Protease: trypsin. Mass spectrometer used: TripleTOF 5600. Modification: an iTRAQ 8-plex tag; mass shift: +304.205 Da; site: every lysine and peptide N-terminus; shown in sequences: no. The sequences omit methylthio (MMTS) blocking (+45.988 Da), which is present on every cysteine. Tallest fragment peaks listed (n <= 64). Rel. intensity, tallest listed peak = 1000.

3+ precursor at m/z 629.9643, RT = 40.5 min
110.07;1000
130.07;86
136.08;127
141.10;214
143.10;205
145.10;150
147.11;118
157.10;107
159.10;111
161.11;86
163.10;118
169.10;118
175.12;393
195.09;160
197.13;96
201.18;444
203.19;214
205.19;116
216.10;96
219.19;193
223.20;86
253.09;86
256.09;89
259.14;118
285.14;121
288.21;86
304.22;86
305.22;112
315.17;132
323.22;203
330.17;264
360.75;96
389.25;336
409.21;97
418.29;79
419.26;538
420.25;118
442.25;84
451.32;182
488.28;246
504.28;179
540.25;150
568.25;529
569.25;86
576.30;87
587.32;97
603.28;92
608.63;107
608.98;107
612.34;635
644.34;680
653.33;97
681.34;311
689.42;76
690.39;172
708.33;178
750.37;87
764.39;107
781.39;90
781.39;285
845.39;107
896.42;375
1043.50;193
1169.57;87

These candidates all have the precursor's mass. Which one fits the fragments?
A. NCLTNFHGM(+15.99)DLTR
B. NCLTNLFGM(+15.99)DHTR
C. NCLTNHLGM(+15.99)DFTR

A, NCLTNFHGM(+15.99)DLTR.

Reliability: 0.99
Assignments:
- 175.12: y(1)
- 389.25: y(3)
- 504.28: y(4)
- 708.33: y(6)
- 845.39: y(7)
- 419.26: b(1)
- 568.25: b(2)
- 681.34: b(3)
- 896.42: b(5)
- 1043.50: b(6)
- 259.14: y(2)-NH3
- 587.32: y(5)-CH4SO
- 781.39: y(7)-CH4SO
- 764.39: b(4)-H2O
- 540.25: a(2)
- 653.33: a(3)
- 110.07: imm(H)
- 305.22: intact tag